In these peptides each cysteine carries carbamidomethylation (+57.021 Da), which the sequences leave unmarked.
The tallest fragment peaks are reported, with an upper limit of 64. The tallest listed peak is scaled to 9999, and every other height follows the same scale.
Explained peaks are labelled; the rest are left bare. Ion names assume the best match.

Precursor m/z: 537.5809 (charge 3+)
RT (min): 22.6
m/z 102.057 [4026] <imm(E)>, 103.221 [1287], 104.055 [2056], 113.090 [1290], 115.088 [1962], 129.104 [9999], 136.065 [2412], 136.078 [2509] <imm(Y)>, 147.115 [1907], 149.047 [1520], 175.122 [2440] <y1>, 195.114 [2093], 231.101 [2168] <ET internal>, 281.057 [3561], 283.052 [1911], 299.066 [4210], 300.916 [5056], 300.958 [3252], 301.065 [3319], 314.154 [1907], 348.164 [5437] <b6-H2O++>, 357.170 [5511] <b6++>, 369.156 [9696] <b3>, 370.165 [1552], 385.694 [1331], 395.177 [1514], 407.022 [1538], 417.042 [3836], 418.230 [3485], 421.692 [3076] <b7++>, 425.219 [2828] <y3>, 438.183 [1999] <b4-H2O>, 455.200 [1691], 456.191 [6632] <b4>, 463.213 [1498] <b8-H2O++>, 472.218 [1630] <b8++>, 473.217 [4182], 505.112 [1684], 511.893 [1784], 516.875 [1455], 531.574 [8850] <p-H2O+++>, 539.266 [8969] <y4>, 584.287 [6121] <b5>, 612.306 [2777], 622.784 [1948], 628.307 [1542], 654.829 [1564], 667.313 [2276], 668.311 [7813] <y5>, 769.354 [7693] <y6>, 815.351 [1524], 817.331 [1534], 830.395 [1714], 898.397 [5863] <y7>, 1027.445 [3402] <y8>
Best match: RN[Ammonia-loss]DSKEETENSYR [0.70]
Observed mass: 1609.721 Da

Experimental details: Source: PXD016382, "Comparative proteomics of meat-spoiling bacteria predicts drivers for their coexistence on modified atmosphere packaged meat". Conditions of this sample: material: bacterial cells; medium: meat simulation medium; time: exponential growth phase. Peptides were generated by digestion with trypsin. Spectra were acquired by HCD fragmentation; the instrument was Q Exactive HF-X.